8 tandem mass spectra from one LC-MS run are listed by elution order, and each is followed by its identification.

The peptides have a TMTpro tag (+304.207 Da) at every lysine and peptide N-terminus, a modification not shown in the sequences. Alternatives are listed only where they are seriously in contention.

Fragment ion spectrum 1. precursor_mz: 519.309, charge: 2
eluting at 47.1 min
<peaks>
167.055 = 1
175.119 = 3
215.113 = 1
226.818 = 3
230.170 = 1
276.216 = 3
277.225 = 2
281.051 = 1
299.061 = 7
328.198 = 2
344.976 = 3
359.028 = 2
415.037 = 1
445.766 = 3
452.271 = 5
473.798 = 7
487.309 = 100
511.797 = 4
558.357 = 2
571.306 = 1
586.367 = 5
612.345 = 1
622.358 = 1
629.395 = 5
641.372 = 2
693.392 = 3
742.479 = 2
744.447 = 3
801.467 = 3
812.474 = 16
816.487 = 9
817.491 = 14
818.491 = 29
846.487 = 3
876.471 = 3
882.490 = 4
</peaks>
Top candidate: M(+15.99)GLALGR
Probability: 0.90
Peaks accounted for: 487.309 = p-CH4SO^2; 629.395 = b4-CH4SO; 586.367 = y6; 175.119 = y1; 693.392 = b4; 558.357 = b3-CH4SO; 742.479 = b5-CH4SO; 328.198 = y3-NH3; 215.113 = y2-NH3; 622.358 = b3

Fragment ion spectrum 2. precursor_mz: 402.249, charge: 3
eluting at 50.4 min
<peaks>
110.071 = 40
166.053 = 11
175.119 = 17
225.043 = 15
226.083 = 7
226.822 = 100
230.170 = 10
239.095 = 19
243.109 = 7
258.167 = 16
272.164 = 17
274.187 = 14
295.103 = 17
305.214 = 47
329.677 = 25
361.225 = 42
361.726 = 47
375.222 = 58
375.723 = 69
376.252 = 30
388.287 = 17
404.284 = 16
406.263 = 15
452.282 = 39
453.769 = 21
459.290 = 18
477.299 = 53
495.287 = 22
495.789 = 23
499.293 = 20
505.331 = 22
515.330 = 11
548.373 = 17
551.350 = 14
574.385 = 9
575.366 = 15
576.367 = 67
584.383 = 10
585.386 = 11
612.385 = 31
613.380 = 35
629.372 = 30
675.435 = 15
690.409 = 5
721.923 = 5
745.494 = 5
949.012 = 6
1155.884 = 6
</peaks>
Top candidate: ATVNQLVR
Probability: 0.99
Peaks accounted for: 576.367 = b3; 477.299 = b2; 305.214 = tag ion; 376.252 = b1; 629.372 = y5; 459.290 = b2-H2O; 175.119 = y1; 548.373 = a3; 258.167 = y4^2; 274.187 = y2; 515.330 = y4; 690.409 = b4

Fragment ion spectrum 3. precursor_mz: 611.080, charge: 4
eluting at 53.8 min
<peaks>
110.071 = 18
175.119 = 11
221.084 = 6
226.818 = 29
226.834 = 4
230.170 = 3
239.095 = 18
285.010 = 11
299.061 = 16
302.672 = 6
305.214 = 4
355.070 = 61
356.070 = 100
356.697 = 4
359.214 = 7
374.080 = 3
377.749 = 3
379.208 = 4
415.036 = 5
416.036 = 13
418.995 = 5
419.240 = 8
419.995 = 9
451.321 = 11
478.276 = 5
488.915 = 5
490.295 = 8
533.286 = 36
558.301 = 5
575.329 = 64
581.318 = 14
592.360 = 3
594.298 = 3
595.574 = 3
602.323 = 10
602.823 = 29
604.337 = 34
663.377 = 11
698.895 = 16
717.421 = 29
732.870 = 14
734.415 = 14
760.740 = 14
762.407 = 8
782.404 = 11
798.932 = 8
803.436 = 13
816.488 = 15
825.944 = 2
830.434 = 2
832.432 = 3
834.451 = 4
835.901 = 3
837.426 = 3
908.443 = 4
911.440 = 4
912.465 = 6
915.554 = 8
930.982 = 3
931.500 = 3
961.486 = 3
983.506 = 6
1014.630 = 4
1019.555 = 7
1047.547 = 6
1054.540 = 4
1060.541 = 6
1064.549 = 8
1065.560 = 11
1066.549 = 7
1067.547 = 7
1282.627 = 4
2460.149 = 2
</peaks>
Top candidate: NANLIVVMGGNAAEAHPVGFR
Probability: 0.95
Peaks accounted for: 575.329 = y5; 604.337 = b3; 717.421 = b4; 110.071 = immonium H; 175.119 = y1; 490.295 = b2; 912.465 = y8; 983.506 = y9; 478.276 = y4; 558.301 = y5-NH3; 379.208 = y3; 305.214 = tag ion; 356.697 = y6^2; 1282.627 = y13; 1054.540 = y10

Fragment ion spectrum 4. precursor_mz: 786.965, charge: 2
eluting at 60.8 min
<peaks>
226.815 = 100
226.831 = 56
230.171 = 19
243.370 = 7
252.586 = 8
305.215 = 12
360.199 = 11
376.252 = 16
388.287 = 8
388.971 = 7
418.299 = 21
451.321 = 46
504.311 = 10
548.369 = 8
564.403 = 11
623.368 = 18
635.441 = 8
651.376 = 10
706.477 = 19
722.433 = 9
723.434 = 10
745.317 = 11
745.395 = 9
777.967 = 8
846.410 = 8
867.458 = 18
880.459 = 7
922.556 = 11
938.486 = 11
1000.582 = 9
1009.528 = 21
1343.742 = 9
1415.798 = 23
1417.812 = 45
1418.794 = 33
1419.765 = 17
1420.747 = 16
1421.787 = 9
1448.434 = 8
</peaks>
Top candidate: AQFTDAAIK
Probability: 0.99
Peaks accounted for: 451.321 = y1; 1009.528 = b7; 706.477 = y4; 867.458 = b5; 376.252 = b1; 305.215 = tag ion; 564.403 = y2; 922.556 = y6; 938.486 = b6; 651.376 = b3; 504.311 = b2; 777.967 = p-H2O^2; 635.441 = y3

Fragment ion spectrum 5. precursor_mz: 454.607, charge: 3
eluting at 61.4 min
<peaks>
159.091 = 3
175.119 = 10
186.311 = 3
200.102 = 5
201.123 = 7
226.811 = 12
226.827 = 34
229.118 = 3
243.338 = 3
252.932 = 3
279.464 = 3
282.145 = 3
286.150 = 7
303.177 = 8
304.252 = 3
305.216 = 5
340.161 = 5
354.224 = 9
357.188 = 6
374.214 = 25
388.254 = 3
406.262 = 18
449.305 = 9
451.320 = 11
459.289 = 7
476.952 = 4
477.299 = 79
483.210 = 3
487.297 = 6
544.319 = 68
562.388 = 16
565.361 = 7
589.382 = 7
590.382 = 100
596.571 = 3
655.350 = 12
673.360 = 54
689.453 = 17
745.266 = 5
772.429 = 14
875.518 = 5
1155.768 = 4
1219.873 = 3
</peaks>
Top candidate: TAIVEGLAQR
Probability: 0.99
Peaks accounted for: 590.382 = b3; 477.299 = b2; 544.319 = y5; 673.360 = y6; 374.214 = y3; 406.262 = b1; 689.453 = b4; 562.388 = a3; 772.429 = y7; 655.350 = y6-H2O; 175.119 = y1; 449.305 = a2; 303.177 = y2; 459.289 = b2-H2O; 286.150 = y2-NH3; 201.123 = internal VE-CO; 487.297 = y4; 357.188 = y3-NH3; 305.216 = tag ion; 200.102 = internal AQ; 875.518 = b6; 229.118 = internal VE

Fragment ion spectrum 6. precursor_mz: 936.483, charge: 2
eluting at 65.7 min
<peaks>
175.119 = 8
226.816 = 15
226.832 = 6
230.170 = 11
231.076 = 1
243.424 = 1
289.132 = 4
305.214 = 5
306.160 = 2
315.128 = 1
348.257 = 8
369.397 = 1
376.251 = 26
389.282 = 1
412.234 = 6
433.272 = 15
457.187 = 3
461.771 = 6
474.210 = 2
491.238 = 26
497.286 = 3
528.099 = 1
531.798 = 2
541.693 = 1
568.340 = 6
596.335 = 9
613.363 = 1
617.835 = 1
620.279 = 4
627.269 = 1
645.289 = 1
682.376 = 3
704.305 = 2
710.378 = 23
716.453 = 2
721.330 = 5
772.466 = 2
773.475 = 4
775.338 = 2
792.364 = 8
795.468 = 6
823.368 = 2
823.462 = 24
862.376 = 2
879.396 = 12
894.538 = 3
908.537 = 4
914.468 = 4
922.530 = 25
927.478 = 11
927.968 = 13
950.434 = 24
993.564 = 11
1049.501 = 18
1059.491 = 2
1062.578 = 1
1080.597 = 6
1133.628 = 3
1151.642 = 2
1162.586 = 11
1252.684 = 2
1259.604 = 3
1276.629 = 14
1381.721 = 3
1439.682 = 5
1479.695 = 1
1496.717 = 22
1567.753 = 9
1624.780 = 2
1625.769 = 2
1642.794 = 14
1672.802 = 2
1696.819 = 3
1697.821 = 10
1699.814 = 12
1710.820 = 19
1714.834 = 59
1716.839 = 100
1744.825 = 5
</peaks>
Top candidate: AGYNLVASATEGQMR
Probability: 0.99
Peaks accounted for: 491.238 = y4; 376.251 = b1; 922.530 = b6; 823.462 = b5; 950.434 = y9; 710.378 = b4; 1496.717 = y14; 1049.501 = y10; 433.272 = b2; 1276.629 = y12; 927.968 = p-NH3^2; 879.396 = y8; 1162.586 = y11; 993.564 = b7; 927.478 = p-H2O^2; 596.335 = b3; 175.119 = y1; 792.364 = y7; 348.257 = a1; 1080.597 = b8; 568.340 = a3; 795.468 = a5; 305.214 = tag ion; 1439.682 = y13; 721.330 = y6; 620.279 = y5; 289.132 = y2-NH3; 1133.628 = b9-H2O; 894.538 = a6; 1381.721 = b11; 1259.604 = y12-NH3; 474.210 = y4-NH3; 1151.642 = b9; 704.305 = y6-NH3; 1252.684 = b10; 862.376 = y8-NH3; 306.160 = y2; 775.338 = y7-NH3; 1479.695 = y14-NH3; 1062.578 = b8-H2O; 315.128 = internal EGQ

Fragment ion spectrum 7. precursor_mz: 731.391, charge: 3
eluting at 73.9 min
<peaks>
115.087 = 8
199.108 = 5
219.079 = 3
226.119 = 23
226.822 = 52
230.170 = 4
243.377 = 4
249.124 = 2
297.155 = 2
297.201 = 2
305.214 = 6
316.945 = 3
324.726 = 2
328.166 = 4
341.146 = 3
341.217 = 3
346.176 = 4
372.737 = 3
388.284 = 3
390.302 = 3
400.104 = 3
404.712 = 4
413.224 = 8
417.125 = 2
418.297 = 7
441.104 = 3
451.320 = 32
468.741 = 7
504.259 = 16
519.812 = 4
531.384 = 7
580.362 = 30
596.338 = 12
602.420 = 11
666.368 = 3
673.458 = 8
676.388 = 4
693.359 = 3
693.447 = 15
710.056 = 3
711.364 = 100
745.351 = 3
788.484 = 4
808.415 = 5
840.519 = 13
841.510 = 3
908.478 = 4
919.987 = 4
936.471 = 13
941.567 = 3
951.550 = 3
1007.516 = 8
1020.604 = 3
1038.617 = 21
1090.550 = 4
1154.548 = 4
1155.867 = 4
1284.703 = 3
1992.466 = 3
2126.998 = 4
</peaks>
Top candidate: SGFDPQAM(+15.99)PTFLEK
Probability: 0.99
Peaks accounted for: 711.364 = b4; 451.320 = y1; 580.362 = y2; 226.119 = internal PQ; 1038.617 = y6; 693.447 = y3; 840.519 = y4; 936.471 = b6; 596.338 = b3; 1007.516 = b7; 305.214 = tag ion; 199.108 = internal PT; 808.415 = b5; 328.166 = internal PTF-H2O; 1090.550 = b8-CH4SO; 346.176 = internal PTF; 908.478 = a6; 1154.548 = b8; 519.812 = y6^2; 710.056 = p-CH4SO^3; 341.146 = internal DPQ; 941.567 = y5; 1020.604 = y6-H2O; 693.359 = b4-H2O; 219.079 = internal AM(+15.99); 297.155 = internal PQA; 249.124 = internal TF

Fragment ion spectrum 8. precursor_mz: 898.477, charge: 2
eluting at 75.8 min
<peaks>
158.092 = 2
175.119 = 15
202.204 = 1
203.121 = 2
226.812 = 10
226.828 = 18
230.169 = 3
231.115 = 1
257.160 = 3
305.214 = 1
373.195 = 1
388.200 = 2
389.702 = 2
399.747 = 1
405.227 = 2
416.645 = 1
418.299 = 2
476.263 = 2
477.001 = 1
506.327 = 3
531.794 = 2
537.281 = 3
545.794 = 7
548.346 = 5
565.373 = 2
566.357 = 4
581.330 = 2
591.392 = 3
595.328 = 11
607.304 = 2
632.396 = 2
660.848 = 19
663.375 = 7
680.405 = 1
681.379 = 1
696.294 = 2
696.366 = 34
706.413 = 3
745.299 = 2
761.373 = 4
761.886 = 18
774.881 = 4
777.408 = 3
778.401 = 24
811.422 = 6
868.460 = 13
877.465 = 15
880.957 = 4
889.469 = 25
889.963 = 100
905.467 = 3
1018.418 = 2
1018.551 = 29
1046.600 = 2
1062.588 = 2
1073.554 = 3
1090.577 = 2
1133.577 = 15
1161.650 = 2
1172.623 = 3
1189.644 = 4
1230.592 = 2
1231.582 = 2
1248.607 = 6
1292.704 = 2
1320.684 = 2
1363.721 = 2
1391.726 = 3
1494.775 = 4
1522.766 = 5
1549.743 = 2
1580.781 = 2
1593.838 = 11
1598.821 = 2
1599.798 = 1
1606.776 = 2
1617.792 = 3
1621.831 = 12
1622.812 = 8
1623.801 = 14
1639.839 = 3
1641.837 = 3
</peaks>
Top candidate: SRDDLQAVMAMVR
Probability: 0.99
Peaks accounted for: 889.963 = p-NH3^2; 696.366 = b10^2; 1018.551 = y9; 889.469 = p-H2O^2; 778.401 = b4; 660.848 = b9^2; 761.886 = b11^2; 175.119 = y1; 1133.577 = y10; 1621.831 = b12; 595.328 = b8^2; 1593.838 = a12; 545.794 = b7^2; 663.375 = b3; 1248.607 = y11; 811.422 = b12^2; 548.346 = b2; 1522.766 = b11; 761.373 = b4-NH3; 1189.644 = b8; 1494.775 = a11; 1391.726 = b10; 777.408 = y7; 905.467 = y8; 537.281 = b7-NH3^2; 257.160 = y2-NH3; 1172.623 = b8-NH3; 1073.554 = b7-NH3; 1320.684 = b9; 476.263 = y4; 607.304 = y5; 1161.650 = a8; 1231.582 = y11-NH3; 1090.577 = b7; 1062.588 = a7; 1363.721 = a10; 405.227 = y3; 1230.592 = y11-H2O; 158.092 = y1-NH3; 388.200 = y3-NH3; 203.121 = internal VM-CO; 305.214 = tag ion; 231.115 = internal VM

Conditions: Proteolysis was carried out with trypsin. Recorded on Orbitrap Fusion Lumos.